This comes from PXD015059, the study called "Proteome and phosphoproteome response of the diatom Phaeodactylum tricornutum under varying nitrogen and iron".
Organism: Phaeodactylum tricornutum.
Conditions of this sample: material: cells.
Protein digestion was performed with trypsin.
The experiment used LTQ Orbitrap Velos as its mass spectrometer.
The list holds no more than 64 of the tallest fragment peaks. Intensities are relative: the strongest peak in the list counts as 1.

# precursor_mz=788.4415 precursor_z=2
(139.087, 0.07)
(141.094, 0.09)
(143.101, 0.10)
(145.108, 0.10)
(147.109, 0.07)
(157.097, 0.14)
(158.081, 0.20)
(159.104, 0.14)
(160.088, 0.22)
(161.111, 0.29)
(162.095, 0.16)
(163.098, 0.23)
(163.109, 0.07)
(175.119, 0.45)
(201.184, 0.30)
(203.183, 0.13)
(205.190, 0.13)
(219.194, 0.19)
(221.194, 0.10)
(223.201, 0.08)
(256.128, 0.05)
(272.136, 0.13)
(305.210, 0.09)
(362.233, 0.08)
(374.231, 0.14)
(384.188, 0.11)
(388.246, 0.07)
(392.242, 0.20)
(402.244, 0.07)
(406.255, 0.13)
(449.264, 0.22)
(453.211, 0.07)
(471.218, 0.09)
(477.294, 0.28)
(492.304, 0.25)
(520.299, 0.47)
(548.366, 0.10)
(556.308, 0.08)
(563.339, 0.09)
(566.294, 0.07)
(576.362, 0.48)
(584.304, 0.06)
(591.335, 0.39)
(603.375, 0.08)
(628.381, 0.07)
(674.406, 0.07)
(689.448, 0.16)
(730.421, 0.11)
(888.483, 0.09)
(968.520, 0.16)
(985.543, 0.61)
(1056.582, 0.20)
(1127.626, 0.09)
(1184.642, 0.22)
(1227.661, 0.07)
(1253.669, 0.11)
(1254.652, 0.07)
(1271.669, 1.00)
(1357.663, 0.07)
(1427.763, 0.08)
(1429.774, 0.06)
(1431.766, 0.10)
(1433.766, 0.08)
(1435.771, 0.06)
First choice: [iTRAQ8plex]-SGAAPGTGASLLNR
Conf.: firm
Other possibilities: n/a
PTMs: an iTRAQ 8-plex tag on the N-terminus
Monoisotopic mass: 1574.8683 Da
Precursor error: +0.1 ppm
Share of listed intensity explained: 39%
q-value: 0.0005
Observed mass: 1574.868 Da
Stretches of unproven order: G6-T7, G8-L11, L12-N13
Peak annotations:
- 175.119: y1
- 256.128: internal-PGT
- 272.136: y2-NH3
- 305.210: whole tag
- 384.188: internal-PGTGA
- 392.242: b1
- 402.244: y3
- 449.264: b2
- 471.218: internal-PGTGAS
- 492.304: a3
- 520.299: b3
- 584.304: y13-NH3++
- 591.335: b4
- 730.421: y7
- 888.483: y9
- 968.520: y10-NH3
- 985.543: y10
- 1056.582: y11
- 1127.626: y12
- 1184.642: y13